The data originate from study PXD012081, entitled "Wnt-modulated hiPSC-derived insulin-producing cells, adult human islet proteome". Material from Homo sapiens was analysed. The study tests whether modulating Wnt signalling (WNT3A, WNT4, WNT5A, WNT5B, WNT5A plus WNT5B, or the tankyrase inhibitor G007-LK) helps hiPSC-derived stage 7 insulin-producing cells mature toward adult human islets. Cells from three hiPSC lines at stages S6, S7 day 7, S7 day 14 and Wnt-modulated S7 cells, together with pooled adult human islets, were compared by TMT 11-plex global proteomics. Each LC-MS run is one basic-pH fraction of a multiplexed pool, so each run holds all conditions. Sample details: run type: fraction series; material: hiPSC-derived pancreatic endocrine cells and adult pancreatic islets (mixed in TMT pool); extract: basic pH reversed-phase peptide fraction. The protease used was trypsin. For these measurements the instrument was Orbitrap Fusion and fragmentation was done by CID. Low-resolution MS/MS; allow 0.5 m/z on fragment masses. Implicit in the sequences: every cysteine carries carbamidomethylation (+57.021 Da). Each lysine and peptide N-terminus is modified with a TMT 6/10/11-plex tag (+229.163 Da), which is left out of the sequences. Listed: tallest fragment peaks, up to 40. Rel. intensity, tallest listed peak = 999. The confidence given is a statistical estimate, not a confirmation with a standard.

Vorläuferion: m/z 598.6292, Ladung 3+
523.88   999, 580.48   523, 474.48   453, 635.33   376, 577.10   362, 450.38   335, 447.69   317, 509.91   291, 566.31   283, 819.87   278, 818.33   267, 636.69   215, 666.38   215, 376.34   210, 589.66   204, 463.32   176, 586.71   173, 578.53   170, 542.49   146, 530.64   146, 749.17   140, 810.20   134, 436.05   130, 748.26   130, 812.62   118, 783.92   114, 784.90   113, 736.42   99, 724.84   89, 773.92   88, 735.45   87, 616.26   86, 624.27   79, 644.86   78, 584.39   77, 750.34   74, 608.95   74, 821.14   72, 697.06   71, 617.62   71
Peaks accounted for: 376.34 = y1+ | 463.32 = y2+ | 578.53 = y3+ | 635.33 = y4+ | 748.26 = y5+ | 624.27 = b3+ | 450.38 = b5++ | 523.88 = b6++ | 580.48 = b7++ | 608.95 = b8++ | 666.38 = b9++
ID: CPHCDFLGDSK
Conf.: 99%
Chemical formula: C71[13C]8H122N18[15N]2O23S2
Calculated mass: 1792.8642 Da
Precursor mass error: +0.9 ppm
Explained intensity: 41%
Backbone bonds with an ion: 7 of 10
Precursor neutral mass: 1792.866 Da